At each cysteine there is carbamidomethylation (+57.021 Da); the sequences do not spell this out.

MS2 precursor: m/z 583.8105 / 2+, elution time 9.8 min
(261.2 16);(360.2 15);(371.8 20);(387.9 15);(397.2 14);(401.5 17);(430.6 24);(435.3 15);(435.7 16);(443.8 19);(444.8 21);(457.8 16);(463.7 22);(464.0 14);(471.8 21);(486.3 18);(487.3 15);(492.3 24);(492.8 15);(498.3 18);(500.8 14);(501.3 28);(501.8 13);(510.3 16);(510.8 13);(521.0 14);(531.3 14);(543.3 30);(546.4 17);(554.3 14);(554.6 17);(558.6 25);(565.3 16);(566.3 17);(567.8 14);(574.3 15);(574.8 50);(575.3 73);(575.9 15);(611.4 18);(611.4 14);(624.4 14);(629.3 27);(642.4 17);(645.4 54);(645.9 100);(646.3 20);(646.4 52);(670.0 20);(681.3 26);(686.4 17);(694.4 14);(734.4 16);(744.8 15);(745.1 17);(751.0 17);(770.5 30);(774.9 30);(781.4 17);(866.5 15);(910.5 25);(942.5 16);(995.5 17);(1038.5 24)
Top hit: KQTKGVGASGSF
Conf.: secure, 99%
Also possible: none
Molecular formula: C50H83N15O17; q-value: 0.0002; Residues the ladder does not order: T3-K4, G7-A8, S9-F12
Fragment annotation:
(261.2 16) [unknown];(360.2 15) [unknown];(371.8 20) [unknown];(387.9 15) [unknown];(397.2 14) [y4];(401.5 17) [unknown];(430.6 24) [unknown];(435.3 15) [unknown];(435.7 16) [unknown];(443.8 19) [unknown];(444.8 21) [unknown];(457.8 16) [unknown];(463.7 22) [unknown];(464.0 14) [unknown];(471.8 21) [unknown];(486.3 18) [b4];(487.3 15) [unknown];(492.3 24) [unknown];(492.8 15) [unknown];(498.3 18) [unknown];(500.8 14) [unknown];(501.3 28) [unknown];(501.8 13) [unknown];(510.3 16) [unknown];(510.8 13) [unknown];(521.0 14) [unknown];(531.3 14) [unknown];(543.3 30) [b5];(546.4 17) [unknown];(554.3 14) [unknown];(554.6 17) [unknown];(558.6 25) [unknown];(565.3 16) [unknown];(566.3 17) [unknown];(567.8 14) [unknown];(574.3 15) [unknown];(574.8 50) [precursor-H2O^2];(575.3 73) [unknown];(575.9 15) [unknown];(611.4 18) [unknown];(611.4 14) [unknown];(624.4 14) [y7 or b6-H2O];(629.3 27) [unknown];(642.4 17) [b6];(645.4 54) [unknown];(645.9 100) [unknown];(646.3 20) [unknown];(646.4 52) [unknown];(670.0 20) [unknown];(681.3 26) [y8];(686.4 17) [unknown];(694.4 14) [unknown];(734.4 16) [unknown];(744.8 15) [unknown];(745.1 17) [unknown];(751.0 17) [unknown];(770.5 30) [b8];(774.9 30) [unknown];(781.4 17) [unknown];(866.5 15) [unknown];(910.5 25) [y10];(942.5 16) [unknown];(995.5 17) [unknown];(1038.5 24) [y11]

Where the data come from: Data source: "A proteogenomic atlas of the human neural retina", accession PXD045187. Species sampled: Homo sapiens. The sample: material: neural retina; clinical group: healthy (no visual impairment). For digestion, chymotrypsin was used. Instrument for these spectra: timsTOF Pro 2. Expect fragment mass errors of up to 0.5 m/z.